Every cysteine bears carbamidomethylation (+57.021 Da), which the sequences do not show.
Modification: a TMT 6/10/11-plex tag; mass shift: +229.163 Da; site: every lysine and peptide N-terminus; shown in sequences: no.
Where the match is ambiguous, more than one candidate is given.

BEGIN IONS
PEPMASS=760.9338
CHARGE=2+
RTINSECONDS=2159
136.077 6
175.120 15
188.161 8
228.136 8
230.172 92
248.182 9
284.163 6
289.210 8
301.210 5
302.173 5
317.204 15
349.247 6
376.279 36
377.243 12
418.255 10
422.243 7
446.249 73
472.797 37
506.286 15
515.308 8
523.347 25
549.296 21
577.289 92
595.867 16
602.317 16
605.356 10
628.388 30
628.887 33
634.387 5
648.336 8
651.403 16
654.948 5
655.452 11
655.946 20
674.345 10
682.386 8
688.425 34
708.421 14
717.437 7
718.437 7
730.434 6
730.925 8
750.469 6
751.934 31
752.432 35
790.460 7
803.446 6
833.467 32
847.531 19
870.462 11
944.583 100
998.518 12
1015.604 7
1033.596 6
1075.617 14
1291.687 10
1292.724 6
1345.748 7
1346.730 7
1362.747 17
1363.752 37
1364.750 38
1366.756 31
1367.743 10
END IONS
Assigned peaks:
376.279 → y_1
523.347 → y_2
651.403 → y_3
750.469 → y_4
847.531 → y_5
944.583 → y_6
472.797 → y_6 2+
1075.617 → y_7
317.204 → b_1
446.249 → b_2
577.289 → b_3
674.345 → b_4
870.462 → b_6
998.518 → b_7
634.387 → y_3-NH3
289.210 → a_1
418.255 → a_2
549.296 → a_3
751.934 → parent-H2O 2+
752.432 → parent-NH3 2+
228.136 → VQ internal
422.243 → PPVQ internal
230.172 → whole tag
First choice: SEMPPVQFK, probability 0.99
Modified residues: only the fixed ones
Formula: C64[13C]8H115N13[15N]2O18S
Calculated monoisotopic mass: 1519.8474 Da
Error: +3.7 ppm
Intensity explained: 55%
Bonds covered: 8 of 8
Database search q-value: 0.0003
Precursor neutral mass: 1519.853 Da
Residues whose order the peaks leave open: none
Probably co-isolated: FEVIDKPQS, charge 2, m/z 760.94; its peaks: b_2 506.286, b_3 605.356, y_4 688.425, b_4 718.437, y_5 803.446, b_5 833.467, y_7 1015.604

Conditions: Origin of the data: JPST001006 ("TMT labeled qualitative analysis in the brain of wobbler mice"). The sample analysed here came from Mus musculus. Experimental condition: material: brain; tmt mix: wobbler and wild type; fraction: 12. Protease used: trypsin. Instrument: Q Exactive.